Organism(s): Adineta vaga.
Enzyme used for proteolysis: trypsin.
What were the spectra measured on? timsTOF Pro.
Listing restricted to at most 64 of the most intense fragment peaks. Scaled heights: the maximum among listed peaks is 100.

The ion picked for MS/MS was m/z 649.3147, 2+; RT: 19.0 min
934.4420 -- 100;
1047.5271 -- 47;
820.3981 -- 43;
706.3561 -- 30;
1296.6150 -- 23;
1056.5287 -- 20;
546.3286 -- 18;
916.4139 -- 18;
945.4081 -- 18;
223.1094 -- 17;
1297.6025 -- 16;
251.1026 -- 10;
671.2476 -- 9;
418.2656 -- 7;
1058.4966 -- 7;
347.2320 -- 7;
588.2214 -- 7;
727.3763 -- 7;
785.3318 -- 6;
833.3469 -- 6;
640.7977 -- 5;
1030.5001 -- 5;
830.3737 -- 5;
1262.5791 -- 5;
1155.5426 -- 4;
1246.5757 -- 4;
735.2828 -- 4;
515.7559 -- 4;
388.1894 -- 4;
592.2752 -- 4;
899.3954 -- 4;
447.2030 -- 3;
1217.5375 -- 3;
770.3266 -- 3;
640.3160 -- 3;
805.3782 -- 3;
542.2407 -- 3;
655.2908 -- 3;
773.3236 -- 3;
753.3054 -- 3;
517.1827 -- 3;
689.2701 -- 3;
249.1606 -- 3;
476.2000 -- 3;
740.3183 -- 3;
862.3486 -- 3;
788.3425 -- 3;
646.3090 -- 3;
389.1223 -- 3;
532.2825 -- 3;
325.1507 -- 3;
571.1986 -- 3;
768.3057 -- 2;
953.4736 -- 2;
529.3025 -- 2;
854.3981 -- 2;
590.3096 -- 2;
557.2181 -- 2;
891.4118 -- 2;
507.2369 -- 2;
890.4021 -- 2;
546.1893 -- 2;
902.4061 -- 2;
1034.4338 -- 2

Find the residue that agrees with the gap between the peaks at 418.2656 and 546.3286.
The gap amounts to 128.0630; the matching residue is glutamine (Q) at residue mass 128.0586.

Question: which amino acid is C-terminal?
K, that is, lysine.

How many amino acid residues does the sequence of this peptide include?
It has 11 residues.

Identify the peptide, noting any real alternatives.
SYINNC(+57.02)QATVK
How sure: 99%

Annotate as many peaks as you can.
223.11 a2, 251.10 b2, 347.23 y3, 389.12 internal-NNC(+57.02), 418.27 y4, 515.76 y9-NH3^2, 517.18 internal-NNC(+57.02)Q, 529.30 y5-NH3, 546.33 y5, 592.28 b5, 640.32 precursor-H2O^2, 640.80 precursor-NH3^2, 706.36 y6, 735.28 b6-NH3, 820.40 y7, 862.35 b7-H2O, 934.44 y8, 1030.50 y9-NH3, 1034.43 b9-H2O, 1047.53 y9

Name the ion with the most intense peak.
The peak at m/z 934.4420 is y8: the last 8 residues (NNCQATVK), charge 1+.

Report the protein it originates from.
Uncharacterized protein (OKA104_LOCUS24628, A0A813ZRW1, Adineta steineri), residues 148 to 158 (shared; other genes: 4).

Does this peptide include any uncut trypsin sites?
Zero.